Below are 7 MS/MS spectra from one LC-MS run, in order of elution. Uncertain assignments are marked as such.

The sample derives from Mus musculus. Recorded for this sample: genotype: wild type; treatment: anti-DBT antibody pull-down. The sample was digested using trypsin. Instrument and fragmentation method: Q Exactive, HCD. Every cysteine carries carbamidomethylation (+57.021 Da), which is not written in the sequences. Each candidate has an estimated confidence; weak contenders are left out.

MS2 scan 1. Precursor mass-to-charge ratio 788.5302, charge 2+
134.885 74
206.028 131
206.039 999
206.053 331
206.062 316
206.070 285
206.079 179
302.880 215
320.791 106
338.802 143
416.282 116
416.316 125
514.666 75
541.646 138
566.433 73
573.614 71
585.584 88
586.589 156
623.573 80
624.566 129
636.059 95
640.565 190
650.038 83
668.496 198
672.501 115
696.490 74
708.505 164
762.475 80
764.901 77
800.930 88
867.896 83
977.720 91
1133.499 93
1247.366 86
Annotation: no assignments
Top candidate: no reliable match

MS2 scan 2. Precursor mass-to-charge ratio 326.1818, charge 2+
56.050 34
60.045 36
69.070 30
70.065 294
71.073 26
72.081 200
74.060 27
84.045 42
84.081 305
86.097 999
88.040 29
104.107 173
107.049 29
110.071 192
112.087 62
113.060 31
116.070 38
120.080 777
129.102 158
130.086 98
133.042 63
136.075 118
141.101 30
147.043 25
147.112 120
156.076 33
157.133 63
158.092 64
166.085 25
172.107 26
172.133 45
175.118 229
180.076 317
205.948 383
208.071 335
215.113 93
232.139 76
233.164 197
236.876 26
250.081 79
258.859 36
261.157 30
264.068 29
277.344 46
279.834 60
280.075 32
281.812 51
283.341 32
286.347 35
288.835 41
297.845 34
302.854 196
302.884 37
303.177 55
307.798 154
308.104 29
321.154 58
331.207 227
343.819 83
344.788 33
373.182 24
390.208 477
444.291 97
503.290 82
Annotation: no assignments
Top candidate: not identified

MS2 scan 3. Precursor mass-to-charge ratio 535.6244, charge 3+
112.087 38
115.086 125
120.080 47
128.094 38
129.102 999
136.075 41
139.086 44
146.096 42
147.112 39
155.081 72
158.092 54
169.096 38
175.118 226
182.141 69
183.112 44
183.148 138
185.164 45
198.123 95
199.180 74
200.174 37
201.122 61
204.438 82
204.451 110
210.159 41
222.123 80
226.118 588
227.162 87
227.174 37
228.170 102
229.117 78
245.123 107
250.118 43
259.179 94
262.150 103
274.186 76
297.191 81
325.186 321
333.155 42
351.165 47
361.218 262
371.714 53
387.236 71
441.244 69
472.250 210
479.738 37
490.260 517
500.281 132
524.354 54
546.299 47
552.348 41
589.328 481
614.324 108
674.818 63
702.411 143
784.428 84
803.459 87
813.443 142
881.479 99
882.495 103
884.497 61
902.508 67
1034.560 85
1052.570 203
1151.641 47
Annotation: y1 175.12 | y2 274.19 | y4 500.28 | y5 614.32 | y7 784.43 | y8 881.48 | y8²⁺ 441.24 | b2 227.17 | y1-NH3 158.09 | a2 199.18 | Imm-R-NH3 112.09
Top candidate: IIEEAPAPGINPEVR [0.90]
Share of listed intensity explained: 13%
Bonds covered: 7 of 14

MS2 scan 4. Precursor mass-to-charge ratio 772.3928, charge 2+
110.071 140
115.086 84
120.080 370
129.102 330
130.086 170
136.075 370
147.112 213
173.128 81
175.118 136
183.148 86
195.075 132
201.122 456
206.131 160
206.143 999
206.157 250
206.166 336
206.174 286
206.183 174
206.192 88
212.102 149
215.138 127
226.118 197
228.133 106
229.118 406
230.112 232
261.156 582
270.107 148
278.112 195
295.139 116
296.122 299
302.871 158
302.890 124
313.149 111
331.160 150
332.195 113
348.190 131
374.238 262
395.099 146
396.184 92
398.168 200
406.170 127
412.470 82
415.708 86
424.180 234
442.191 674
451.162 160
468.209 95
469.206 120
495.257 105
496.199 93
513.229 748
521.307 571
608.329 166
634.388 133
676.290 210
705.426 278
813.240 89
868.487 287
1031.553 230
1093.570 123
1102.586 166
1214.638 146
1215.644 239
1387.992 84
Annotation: y1 147.11 | y2 261.16 | y3 374.24 | y4 521.31 | y5 634.39 | y6 705.43 | y7 868.49 | y8 1031.55 | y9 1102.59 | b4 442.19 | b5 513.23 | b6 676.29 | y1-H2O 129.10 | y1-NH3 130.09 | b2-H2O 195.08 | b3-H2O 296.12 | b4-H2O 424.18 | b5-NH3 496.20 | internal TQ-H2O 212.10 | internal LN 228.13 | internal TQ 230.11 | internal TTQ-H2O 313.15 | internal TTQ 331.16 | internal AIF 332.20 | internal YAI 348.19 | internal AYY 398.17 | internal AYYA 469.21 | internal YAIF 495.26 | Imm-F 120.08 | Imm-Y 136.08
Top candidate: (pyro)-QTTQAYYAIFLNK [0.99]
Share of listed intensity explained: 55%
Bonds covered: 9 of 12

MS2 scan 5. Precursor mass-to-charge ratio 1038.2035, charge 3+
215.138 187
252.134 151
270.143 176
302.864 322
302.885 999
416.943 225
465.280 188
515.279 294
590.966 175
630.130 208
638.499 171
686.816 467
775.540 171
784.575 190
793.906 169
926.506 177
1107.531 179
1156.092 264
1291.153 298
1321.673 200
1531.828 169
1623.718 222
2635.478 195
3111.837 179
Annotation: no assignments
Top candidate: unidentified

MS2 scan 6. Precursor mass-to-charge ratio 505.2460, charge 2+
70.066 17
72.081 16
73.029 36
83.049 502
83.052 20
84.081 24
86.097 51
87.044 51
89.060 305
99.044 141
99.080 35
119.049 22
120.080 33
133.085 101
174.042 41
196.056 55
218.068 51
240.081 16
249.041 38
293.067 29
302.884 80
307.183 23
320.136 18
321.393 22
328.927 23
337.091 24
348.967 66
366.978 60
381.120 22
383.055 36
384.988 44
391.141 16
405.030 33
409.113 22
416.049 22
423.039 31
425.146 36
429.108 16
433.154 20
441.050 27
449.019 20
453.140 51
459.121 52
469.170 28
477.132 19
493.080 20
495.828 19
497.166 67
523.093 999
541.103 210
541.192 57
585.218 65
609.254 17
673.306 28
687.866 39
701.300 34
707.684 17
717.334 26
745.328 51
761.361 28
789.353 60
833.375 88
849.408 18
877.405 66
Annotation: no assignments
Top candidate: no reliable match

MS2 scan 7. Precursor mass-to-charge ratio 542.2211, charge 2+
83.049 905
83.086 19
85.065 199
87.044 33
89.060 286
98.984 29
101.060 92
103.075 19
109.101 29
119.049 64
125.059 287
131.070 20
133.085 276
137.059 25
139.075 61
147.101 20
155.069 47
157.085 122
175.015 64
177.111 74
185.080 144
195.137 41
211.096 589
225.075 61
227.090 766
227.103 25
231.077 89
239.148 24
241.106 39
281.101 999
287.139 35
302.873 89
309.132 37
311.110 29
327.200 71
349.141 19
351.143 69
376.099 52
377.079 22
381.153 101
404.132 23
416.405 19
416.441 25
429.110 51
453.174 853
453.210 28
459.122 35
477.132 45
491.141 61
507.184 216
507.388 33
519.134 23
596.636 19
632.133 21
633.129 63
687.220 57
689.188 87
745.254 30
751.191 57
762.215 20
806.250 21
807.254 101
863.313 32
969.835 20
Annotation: no assignments
Top candidate: no peptide assigned